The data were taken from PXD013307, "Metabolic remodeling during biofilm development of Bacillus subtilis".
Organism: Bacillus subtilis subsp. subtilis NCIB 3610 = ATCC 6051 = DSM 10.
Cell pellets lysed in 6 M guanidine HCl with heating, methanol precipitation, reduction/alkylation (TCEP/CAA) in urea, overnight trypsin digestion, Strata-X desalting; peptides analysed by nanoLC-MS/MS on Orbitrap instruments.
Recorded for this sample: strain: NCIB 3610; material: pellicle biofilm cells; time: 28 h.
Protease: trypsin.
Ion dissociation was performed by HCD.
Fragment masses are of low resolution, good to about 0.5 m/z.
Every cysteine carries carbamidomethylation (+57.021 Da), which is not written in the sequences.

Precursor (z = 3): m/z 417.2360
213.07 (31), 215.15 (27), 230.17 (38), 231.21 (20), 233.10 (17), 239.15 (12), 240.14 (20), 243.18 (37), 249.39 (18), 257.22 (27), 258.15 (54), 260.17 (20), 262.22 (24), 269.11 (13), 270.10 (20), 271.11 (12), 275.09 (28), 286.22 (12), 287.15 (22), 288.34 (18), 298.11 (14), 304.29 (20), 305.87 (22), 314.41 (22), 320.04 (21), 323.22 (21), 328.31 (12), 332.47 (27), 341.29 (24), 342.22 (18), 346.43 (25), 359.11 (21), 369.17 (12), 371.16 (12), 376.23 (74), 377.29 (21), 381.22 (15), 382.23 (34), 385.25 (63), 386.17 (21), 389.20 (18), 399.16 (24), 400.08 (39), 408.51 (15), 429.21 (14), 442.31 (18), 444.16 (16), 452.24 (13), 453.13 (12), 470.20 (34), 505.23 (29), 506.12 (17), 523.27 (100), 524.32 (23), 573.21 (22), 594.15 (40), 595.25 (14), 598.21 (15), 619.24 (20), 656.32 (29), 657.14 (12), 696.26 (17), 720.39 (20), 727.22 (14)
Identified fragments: 275.09 = y2 +QK | 376.23 = y3 +T | 523.27 = y4 +F | 594.15 = y5 +A | 341.29 = b3 +KVL | 470.20 = b4 +E | 656.32 = b5 +W | 359.11 = y3-NH3 | 505.23 = y4-H2O | 323.22 = b3-H2O | 452.24 = b4-H2O | 377.29 = y3 iso1 | 524.32 = y4 iso1 | 595.25 = y5 iso1 | 657.14 = b5 iso1
Possible identities:
#1 KVLEWAFTQK, probability 98%
Share of listed intensity explained: 31% | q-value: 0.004 | Protein match: Quinolinate synthase (nadA, Q9KWZ1) | Species: Bacillus subtilis | Order not fixed by the main ion series: K1-L3, Q9-K10